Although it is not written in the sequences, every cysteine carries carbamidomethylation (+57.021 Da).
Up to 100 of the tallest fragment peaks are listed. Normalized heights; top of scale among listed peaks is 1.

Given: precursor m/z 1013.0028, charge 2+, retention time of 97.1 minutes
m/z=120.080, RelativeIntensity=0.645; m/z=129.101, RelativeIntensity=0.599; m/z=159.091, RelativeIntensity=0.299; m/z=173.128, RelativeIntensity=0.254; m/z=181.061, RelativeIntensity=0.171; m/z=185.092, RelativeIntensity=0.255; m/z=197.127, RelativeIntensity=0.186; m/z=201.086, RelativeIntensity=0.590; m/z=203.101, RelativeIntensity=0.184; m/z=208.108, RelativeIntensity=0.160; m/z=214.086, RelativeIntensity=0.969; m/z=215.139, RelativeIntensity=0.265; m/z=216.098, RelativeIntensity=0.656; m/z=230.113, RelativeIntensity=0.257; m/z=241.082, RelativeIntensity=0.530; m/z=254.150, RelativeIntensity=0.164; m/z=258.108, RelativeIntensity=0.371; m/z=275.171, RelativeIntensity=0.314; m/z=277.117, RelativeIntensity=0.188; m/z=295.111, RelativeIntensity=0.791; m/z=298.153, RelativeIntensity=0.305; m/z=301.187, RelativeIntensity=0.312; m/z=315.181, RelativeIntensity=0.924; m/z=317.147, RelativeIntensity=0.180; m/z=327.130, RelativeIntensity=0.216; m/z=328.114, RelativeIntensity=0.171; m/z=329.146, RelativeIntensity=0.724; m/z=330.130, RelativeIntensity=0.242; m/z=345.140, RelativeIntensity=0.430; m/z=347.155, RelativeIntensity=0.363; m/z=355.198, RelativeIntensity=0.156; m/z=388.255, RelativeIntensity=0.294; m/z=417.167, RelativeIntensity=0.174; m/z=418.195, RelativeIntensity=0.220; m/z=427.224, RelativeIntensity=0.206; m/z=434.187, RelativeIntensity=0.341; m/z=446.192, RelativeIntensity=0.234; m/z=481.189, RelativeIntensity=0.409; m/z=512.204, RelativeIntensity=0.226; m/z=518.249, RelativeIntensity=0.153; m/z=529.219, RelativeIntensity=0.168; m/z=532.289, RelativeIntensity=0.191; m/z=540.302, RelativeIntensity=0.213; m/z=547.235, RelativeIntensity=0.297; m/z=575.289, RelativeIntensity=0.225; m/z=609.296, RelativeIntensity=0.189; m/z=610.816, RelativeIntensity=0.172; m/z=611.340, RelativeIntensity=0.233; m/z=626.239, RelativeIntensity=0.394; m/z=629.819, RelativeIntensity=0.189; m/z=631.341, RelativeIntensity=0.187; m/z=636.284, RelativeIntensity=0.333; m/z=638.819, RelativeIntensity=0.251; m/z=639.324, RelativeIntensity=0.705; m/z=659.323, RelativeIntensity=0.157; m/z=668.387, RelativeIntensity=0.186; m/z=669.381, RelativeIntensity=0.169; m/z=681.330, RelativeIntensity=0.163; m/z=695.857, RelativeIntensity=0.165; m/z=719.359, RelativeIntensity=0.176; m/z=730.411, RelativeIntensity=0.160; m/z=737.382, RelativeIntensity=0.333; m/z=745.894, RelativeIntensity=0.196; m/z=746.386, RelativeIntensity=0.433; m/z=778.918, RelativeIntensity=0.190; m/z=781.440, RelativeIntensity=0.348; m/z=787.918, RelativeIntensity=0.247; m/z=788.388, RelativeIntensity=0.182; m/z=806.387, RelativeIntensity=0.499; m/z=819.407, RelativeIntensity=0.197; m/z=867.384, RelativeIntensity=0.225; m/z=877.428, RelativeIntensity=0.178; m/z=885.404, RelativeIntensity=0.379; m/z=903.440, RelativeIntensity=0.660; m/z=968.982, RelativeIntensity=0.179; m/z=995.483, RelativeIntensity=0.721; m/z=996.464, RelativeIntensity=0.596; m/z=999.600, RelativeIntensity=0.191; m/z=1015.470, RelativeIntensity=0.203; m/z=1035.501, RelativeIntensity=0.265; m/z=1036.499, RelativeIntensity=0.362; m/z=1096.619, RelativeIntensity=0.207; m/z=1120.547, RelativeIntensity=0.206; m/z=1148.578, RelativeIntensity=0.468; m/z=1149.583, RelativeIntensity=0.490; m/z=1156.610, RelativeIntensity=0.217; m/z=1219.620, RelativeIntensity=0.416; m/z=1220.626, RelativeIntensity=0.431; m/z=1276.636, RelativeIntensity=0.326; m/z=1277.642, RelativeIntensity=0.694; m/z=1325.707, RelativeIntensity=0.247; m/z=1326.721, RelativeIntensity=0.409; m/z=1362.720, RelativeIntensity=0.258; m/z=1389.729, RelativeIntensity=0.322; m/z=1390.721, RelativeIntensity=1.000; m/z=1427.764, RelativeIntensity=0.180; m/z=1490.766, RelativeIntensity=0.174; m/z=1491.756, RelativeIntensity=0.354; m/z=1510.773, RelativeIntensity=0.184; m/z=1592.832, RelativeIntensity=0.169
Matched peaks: b2 (295.111), y3-H2O (329.146), Imm-F (120.080), y2-H2O (201.086), y8 (806.387), b9 13C (1149.583), b9 (1148.578), b10 13C (1220.626), internal SQE (345.140), b10 (1219.620), b3 (481.189), y3 (347.155), y4 (434.187), b13-NH3++ (737.382), y6 (636.284), b11 (1276.636), b12 (1389.729), Imm-W (159.091), b8 (1035.501), b11++ (638.819), y3-NH3 (330.130), internal PLSEIA (611.340), internal TTSQ (418.195), internal SQE-H2O (327.130), internal PLSEI (540.302), b6 (819.407), b13++ (745.894), b11-H2O++ (629.819), b4 (609.296), y8-H2O (788.388), internal TSQ (317.147), y9 (877.428), y4-NH3 (417.167), b13 (1490.766)
Proposed peptides:
  FM(+15.99)WKPLSEIAGLTTSQEA (confident)
Modifications: oxidation on M2
Chemical formula: C91H141N21O29S
Theoretical neutral mass: 2023.9925 Da
Precursor mass error: -0.7 ppm
Intensity explained: 36%
Bonds covered: 12 of 17
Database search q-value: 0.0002
Source protein: NAD(P)H-quinone oxidoreductase subunit N, chloroplastic (KIW84_054178, A0A9D4WTQ9)
Location: 225-242
Order not fixed by the main ion series: F1-M2, P5-L6, S7-E8, Q16-A18

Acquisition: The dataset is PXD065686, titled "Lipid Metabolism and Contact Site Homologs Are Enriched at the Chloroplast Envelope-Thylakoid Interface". The sample was taken from Lathyrus oleraceus. The study asks how lipids move from the chloroplast envelope to the thylakoid membrane, testing for direct membrane contacts. Pea chloroplast membranes were split into inner envelope and thylakoid fractions and then separated on continuous sucrose gradients. Serial gradient fractions were profiled by proteomics to find proteins enriched in an intermediate-density membrane population. The sample: material: chloroplast membrane fraction; extract: sucrose gradient membrane fraction, in-gel tryptic digest. The digestion used trypsin. Spectra from Orbitrap Eclipse.